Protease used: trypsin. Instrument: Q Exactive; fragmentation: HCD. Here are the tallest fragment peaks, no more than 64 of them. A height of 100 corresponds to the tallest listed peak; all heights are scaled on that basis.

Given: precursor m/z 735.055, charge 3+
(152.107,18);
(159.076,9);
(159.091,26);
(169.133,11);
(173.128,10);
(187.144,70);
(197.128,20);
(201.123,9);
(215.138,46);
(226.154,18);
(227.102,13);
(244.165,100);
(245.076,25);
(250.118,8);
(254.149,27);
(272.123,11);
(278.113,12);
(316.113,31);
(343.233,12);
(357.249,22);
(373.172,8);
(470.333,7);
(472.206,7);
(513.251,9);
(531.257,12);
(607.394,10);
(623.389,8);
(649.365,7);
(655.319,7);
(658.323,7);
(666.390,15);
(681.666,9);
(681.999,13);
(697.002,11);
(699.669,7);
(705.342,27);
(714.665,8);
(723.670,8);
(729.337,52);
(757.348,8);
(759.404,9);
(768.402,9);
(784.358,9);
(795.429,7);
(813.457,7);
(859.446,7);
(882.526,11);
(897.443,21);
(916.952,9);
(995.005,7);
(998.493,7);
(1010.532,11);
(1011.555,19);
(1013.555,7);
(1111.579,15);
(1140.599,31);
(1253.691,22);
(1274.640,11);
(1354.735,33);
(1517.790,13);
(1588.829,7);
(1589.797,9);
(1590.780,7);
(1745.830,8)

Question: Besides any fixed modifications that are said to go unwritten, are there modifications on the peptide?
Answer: None.

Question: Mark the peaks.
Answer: 244.17 [y2+], 357.25 [y3+], 470.33 [y4+], 607.39 [y5+], 882.53 [y7+], 1011.56 [y8+], 1140.60 [y9+], 1253.69 [y10+], 1354.74 [y11+], 1517.79 [y12+], 759.40 [y12++], 1588.83 [y13+], 859.45 [y14++], 916.95 [y15++], 995.01 [y17++], 215.14 [b2+], 226.15 [y2-H2O+], 197.13 [b2-H2O+], 254.15 [b3-H2O+], 187.14 [a2+], 159.08 [internal TG], 245.08 [internal DE], 272.12 [internal GVD], 316.11 [internal DEA], 373.17 [internal TGVD]

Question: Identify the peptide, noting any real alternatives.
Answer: LTGVDEAYTLEEFQHLLPK (fairly confident, 90%)

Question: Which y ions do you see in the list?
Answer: y2, y3, y4, y5, y7, y8, y9, y10, y11, y12, y13, y14, y15 and y17.

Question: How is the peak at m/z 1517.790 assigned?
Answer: The signal at m/z 1517.790 is annotated y12+: the last 12 residues (YTLEEFQHLLPK), charge 1+.

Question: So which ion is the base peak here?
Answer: Assignment for m/z 244.165: y2+, i.e. the last 2 residues (PK), charge 1+.

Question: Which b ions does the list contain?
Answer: b2.